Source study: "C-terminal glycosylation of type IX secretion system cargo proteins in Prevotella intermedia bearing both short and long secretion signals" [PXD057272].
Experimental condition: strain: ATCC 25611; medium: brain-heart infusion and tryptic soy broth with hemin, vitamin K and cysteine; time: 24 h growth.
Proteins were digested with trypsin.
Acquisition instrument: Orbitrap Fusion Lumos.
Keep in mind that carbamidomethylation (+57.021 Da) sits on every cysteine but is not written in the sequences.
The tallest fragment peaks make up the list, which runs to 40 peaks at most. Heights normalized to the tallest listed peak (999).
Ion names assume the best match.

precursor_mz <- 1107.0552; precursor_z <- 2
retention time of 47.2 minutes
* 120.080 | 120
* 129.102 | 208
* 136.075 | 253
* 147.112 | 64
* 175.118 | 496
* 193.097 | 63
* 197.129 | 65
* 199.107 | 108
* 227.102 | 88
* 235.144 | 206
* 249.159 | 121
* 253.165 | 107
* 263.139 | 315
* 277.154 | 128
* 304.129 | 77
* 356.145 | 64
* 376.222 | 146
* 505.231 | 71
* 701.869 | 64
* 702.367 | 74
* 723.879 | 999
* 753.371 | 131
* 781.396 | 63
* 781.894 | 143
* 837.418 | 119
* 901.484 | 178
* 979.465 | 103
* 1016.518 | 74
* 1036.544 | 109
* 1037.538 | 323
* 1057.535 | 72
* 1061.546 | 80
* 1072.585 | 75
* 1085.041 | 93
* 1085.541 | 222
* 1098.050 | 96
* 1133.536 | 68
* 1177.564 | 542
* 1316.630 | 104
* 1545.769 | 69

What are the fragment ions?
y1 at 175.118, y6 at 753.371, y8 at 979.465, y10 at 1177.564, y12(2+) at 723.879, y13(2+) at 781.396, b2 at 263.139, b3 at 376.222, b8 at 1036.544, y11-NH3 at 1316.630, a2 at 235.144, prec-H2O(2+) at 1098.050, int(PT) at 199.107, int(PE) at 227.102, int(YL-CO) at 249.159, int(YL) at 277.154, int(LFED) at 505.231, imm(F) at 120.080, imm(Y) at 136.075

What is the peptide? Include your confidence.
VYLFEDLRPTPECSFAIR [confident]

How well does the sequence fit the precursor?
With a calculated m/z of 1107.0566, the error comes to -1.3 ppm.